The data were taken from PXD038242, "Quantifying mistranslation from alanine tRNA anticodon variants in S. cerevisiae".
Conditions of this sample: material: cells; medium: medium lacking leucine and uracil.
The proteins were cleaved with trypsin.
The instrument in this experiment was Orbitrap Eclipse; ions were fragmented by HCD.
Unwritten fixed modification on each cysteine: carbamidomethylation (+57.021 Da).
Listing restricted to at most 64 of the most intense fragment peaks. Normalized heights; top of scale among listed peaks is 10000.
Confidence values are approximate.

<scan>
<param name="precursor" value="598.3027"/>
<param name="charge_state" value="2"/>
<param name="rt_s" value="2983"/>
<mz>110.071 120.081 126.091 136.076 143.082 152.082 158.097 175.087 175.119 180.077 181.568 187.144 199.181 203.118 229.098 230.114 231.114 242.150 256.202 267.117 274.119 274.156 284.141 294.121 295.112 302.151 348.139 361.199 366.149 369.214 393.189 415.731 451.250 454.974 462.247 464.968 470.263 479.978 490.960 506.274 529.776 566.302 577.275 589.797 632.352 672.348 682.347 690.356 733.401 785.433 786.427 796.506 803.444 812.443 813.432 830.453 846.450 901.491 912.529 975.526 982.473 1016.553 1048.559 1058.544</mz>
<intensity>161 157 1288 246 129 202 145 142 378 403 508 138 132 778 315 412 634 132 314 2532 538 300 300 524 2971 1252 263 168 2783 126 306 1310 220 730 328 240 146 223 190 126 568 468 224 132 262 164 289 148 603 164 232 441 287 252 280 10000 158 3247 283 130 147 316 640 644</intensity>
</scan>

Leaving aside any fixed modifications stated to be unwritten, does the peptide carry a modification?
Yes, it has oxidation on M1 and acetylation on K6.

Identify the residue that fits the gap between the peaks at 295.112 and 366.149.
The spacing comes out at 71.037. That corresponds to alanine (A), residue mass 71.037.

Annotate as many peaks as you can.
120.08 → imm. F
126.09 → imm. K(ac)-NH3
175.12 → y1
231.11 → b2-CH4SO
267.12 → a2
295.11 → b2
302.15 → b3-CH4SO
348.14 → b3-H2O
361.20 → y2
366.15 → b3
369.21 → int. PTK(ac)
415.73 → y6 2+
451.25 → y7 2+
462.25 → y3
470.26 → int. PTK(ac)T
566.30 → prec-CH4SO 2+
632.35 → y4
733.40 → y5
812.44 → y6-H2O
813.43 → y6-NH3
830.45 → y6
901.49 → y7
1048.56 → y8

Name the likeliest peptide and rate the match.
1) M(ox)FAPTK(ac)TWR (0.99)

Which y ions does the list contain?
y1, y2, y3, y4, y5, y6, y7 and y8.